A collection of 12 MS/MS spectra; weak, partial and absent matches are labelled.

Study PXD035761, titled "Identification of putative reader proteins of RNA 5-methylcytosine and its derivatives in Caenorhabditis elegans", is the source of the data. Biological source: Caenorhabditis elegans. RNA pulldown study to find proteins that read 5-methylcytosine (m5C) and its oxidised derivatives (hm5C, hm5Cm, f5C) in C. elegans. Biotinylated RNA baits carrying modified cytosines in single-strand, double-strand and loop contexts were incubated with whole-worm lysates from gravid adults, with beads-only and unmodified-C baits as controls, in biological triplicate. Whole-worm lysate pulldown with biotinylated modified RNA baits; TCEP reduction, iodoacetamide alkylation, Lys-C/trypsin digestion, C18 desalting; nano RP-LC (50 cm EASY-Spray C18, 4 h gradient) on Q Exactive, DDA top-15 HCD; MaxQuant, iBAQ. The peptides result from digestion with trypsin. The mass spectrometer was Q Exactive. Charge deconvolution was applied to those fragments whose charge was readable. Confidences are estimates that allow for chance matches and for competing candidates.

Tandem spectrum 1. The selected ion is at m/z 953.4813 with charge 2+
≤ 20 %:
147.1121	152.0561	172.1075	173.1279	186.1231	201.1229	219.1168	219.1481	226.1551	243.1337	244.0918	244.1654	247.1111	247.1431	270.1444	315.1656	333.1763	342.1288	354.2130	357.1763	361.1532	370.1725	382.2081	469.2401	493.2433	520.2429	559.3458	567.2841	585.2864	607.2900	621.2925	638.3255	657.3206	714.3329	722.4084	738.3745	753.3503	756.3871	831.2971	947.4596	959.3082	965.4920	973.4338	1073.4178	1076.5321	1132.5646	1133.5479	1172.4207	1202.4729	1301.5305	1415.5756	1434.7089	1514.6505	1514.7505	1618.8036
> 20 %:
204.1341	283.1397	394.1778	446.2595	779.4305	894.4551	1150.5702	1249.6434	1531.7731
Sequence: ISSSPGQVGQAN(deam)GYILEGK (confident, 99%)
Fragment annotation: y1 (147.1121); a2 (173.1279); y2-18 (186.1231); b2 (201.1229); y2 (204.1341); internal LE (243.1337); internal AN(deam)G (244.0918); b3-18 (270.1444); internal PGQ (283.1397); y3-18 (315.1656); y3 (333.1763); b4-18 (357.1763); internal SPGQ (370.1725); internal PGQV (382.2081); y4 (446.2595); y5 (559.3458); internal PGQVGQ (567.2841); b7 (657.3206); y6 (722.4084); b8-18 (738.3745); b8 (756.3871); y7 (779.4305); y8 (894.4551); y9 (965.4920); y10-17 (1076.5321); y11-18 (1132.5646); y11-17 (1133.5479); y11 (1150.5702); y12 (1249.6434); y14 (1434.7089); y15-17 (1514.7505); y15 (1531.7731); y16 (1618.8036)

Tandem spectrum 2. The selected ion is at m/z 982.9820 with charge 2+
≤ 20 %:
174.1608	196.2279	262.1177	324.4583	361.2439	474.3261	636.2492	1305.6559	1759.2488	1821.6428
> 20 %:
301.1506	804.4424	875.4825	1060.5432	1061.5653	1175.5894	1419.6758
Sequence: VSVNFNEN(deam)GGAAGTGDITLK (fairly confident, 90%)
Fragment annotation: internal NF (262.1177); internal SVN (301.1506); y3 (361.2439); y4 (474.3261); y8 (804.4424); y9 (875.4825); y13 (1175.5894)

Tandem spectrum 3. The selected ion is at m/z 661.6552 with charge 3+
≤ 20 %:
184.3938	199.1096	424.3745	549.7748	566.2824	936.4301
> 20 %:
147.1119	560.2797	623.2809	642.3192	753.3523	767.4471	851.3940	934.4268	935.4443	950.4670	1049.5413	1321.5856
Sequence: HQIN(deam)EVEVVYESVDGHK (tentative, 45%) or HQ(deam)INEVEVVYESVDGHK (tentative, 45%)
Fragment annotation, assuming the first: y1 (147.1119); b5 (623.2809); y6 (642.3192); y7-18 (753.3523); b7 (851.3940); y8 (934.4268); b8 (950.4670); b9 (1049.5413)

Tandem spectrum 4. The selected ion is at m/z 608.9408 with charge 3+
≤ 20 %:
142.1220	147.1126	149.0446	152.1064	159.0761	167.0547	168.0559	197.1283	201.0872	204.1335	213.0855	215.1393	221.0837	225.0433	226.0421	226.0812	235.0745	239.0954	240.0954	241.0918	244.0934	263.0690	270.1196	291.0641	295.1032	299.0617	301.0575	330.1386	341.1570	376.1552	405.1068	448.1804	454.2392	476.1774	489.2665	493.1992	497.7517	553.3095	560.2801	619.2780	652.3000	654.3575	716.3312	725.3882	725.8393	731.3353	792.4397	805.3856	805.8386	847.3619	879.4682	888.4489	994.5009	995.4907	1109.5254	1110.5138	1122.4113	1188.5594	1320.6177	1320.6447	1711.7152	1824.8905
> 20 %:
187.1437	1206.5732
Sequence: ITC(cam)EN(deam)PDDSFRPSTGK (fairly confident, 85%)
Fragment annotation: y1 (147.1126); internal TG (159.0761); a2 (187.1437); b2-18 (197.1283); y2 (204.1335); internal N(deam)P (213.0855); b2 (215.1393); internal C(cam)EN(deam) (405.1068); y5 (489.2665); y9^2+ (497.7517); y12-18^2+ (652.3000); y13^2+ (725.8393); y7 (792.4397); y14^2+ (805.8386); y15-18^2+ (847.3619); y8 (879.4682); y9 (994.5009); y10 (1109.5254); y11-18 (1188.5594); y11 (1206.5732); y15 (1711.7152)

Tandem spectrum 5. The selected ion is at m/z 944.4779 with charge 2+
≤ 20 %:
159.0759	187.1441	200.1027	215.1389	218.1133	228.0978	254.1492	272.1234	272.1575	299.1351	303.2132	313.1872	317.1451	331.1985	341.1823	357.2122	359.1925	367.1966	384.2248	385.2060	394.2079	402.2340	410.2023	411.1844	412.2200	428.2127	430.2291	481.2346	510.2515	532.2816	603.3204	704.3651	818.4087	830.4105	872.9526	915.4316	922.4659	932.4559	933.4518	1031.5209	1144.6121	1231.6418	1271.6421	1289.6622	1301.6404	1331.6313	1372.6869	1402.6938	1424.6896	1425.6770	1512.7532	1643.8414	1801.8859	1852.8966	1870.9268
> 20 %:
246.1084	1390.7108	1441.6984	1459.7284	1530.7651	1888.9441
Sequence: unassigned

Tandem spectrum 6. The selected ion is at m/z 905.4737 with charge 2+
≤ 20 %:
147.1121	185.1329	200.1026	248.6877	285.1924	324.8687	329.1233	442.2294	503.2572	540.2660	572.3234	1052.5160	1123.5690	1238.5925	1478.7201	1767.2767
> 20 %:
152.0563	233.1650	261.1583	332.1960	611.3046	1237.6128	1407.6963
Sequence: FLAAGLNADNLVATYQ(deam)K (fairly confident, 95%)
Fragment annotation: y1 (147.1121); internal AAG (200.1026); a2 (233.1650); b2 (261.1583); b3 (332.1960); internal DNLV (442.2294); y4 (540.2660); y5 (611.3046); y9 (1052.5160); y10 (1123.5690); y11 (1237.6128); y13 (1407.6963); y14 (1478.7201)

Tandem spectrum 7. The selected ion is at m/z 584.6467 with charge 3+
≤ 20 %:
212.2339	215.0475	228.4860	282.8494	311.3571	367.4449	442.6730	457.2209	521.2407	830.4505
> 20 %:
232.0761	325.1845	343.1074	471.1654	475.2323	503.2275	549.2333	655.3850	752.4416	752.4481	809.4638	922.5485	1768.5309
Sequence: C(pyrocam)AQAGLVFIGPPAQAIR (tentative, 40%)
Fragment annotation: b2 (215.0475); b3 (343.1074); b5 (471.1654); y6 (655.3850); y7 (752.4416); y8 (809.4638); y9 (922.5485)

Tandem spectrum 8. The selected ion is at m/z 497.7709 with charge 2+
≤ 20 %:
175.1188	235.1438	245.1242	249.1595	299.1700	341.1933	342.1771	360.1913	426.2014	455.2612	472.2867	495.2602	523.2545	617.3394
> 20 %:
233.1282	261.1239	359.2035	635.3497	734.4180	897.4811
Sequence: PYVYIPSR (confident, 99%)
Fragment annotation: y1 (175.1188); a2 (233.1282); y2-17 (245.1242); b2 (261.1239); y3-18 (341.1933); b3-18 (342.1771); y3 (359.2035); b3 (360.1913); internal YVY (426.2014); y4-17 (455.2612); y4 (472.2867); a4 (495.2602); b4 (523.2545); y5-18 (617.3394); y5 (635.3497); y6 (734.4180); y7 (897.4811)

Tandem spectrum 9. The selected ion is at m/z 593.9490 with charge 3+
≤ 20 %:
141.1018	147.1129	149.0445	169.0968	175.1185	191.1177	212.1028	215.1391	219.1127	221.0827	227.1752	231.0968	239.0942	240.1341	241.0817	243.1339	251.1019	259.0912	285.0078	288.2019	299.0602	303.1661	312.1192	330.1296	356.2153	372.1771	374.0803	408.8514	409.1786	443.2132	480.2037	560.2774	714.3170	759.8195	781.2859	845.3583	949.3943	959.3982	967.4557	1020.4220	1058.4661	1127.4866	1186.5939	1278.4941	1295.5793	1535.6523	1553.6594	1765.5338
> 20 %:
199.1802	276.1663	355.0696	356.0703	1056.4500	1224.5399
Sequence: IIEEAPAPNMEH(cam)DTR (leaning, 65%) or IIEEAPAPNME(cam)HDTR (doubtful, 5%)
Fragment annotation, assuming the first: internal AP-28 (141.1018); internal AP (169.0968); y1 (175.1185); a2 (199.1802); internal PN (212.1028); internal IE-28 (215.1391); b2 (227.1752); internal EE-28 (231.0968); internal APA (240.1341); internal EE-18 (241.0817); internal IE (243.1339); internal EE (259.0912); y2 (276.1663); internal EEA-18 (312.1192); internal EEA (330.1296); b3 (356.2153); internal IEE (372.1771); internal IEEA (443.2132); y7^2+ (480.2037); y5 (714.3170); y6 (845.3583); y7 (959.3982); y8 (1056.4500); y9 (1127.4866); y10 (1224.5399); y11 (1295.5793); y13-18 (1535.6523); y13 (1553.6594)

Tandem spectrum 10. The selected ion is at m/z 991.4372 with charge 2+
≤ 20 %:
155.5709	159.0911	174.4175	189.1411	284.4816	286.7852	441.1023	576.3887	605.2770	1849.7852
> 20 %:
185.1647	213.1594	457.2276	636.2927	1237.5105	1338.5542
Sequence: VIEDWTGGSSSQEDEDVK as its M+1 isotope (fairly confident, 90%)
Fragment annotation: Imm-W (159.0911); a2 (185.1647); b2 (213.1594); b4 (457.2276); y5 (605.2770); y12 (1237.5105); y13 (1338.5542)

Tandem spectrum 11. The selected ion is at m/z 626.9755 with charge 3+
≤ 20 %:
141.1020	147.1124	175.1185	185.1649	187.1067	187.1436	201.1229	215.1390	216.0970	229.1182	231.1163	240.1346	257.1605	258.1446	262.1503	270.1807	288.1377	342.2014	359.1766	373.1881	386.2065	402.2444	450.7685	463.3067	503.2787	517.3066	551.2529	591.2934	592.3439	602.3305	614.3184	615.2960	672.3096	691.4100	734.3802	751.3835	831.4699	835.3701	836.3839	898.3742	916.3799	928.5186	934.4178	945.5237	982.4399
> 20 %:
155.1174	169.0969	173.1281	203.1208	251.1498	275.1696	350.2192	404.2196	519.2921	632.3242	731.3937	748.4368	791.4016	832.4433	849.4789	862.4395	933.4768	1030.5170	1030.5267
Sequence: VMGASQN(deam)GSTITVEVEGAK (fairly confident, 85%)
Fragment annotation: y1 (147.1124); y2-17 (201.1229); a2 (203.1208); internal GAS (216.0970); b2 (231.1163); y3-18 (257.1605); y3-17 (258.1446); y3 (275.1696); b3 (288.1377); b4 (359.1766); y4-18 (386.2065); y4 (404.2196); y5 (503.2787); y6-18 (614.3184); y6-17 (615.2960); y6 (632.3242); y7 (731.3937); y8 (832.4433); b10-18 (916.3799); y9 (945.5237)

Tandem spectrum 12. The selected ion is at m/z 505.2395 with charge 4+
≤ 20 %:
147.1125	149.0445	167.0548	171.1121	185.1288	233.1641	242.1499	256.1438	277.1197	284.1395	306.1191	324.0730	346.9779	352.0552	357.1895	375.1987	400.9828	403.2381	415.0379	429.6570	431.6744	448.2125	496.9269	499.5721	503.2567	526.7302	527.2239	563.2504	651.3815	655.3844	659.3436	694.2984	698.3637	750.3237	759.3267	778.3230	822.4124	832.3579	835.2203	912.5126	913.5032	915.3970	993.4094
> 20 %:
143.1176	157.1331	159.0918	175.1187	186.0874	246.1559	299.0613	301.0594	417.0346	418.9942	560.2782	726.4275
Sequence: VAALFEAYTHHTNN(deam)SDAR (fairly confident, 85%) or VAALFEAYTHHTN(deam)NSDAR (doubtful, 10%)
Fragment annotation, assuming the first: a2 (143.1176); b2 (171.1121); y1 (175.1187); b3 (242.1499); y2 (246.1559); y4 (448.2125); y9^2+ (526.7302); y5 (563.2504); y12^2+ (694.2984); y13-17^2+ (750.3237); y7 (778.3230); y14^2+ (832.3579); y8 (915.3970)